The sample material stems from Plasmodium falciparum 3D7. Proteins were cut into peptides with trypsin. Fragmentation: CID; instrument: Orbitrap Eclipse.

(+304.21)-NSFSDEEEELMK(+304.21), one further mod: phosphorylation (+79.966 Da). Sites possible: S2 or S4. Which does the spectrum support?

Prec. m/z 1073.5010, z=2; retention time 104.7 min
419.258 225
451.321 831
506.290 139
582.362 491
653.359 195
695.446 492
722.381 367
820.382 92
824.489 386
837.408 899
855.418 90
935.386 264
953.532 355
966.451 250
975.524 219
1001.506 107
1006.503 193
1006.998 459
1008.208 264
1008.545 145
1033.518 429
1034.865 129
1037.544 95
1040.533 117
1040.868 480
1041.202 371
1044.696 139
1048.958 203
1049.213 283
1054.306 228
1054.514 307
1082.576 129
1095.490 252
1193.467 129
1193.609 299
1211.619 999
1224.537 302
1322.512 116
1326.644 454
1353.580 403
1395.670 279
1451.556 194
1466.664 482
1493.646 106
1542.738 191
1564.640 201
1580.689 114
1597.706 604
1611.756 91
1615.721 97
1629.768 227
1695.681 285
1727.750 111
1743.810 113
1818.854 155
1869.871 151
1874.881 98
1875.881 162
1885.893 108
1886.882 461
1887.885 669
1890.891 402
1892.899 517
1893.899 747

The position is S4, as in (+304.21)-NSFS(+79.97)DEEEELMK(+304.21). The ions b2 at 506.290, b3 at 653.359 and y9 at 1493.646 fit S4 and not S2.

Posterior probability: 0.99
Matched peaks: 451.321 y1, 582.362 y2, 695.446 y3, 824.489 y4, 953.532 y5, 1082.576 y6, 1211.619 y7, 1326.644 y8, 1493.646 y9, 1727.750 y11, 419.258 b1, 506.290 b2, 653.359 b3, 935.386 b5, 1193.467 b7, 1322.512 b8, 1451.556 b9, 1564.640 b10, 1695.681 b11, 1193.609 y7-H2O, 1395.670 y9-H3PO4, 1542.738 y10-H3PO4, 1629.768 y11-H3PO4, 722.381 b4-H3PO4, 837.408 b5-H3PO4, 966.451 b6-H3PO4, 1095.490 b7-H3PO4, 1224.537 b8-H3PO4, 1353.580 b9-H3PO4, 1466.664 b10-H3PO4, 1597.706 b11-H3PO4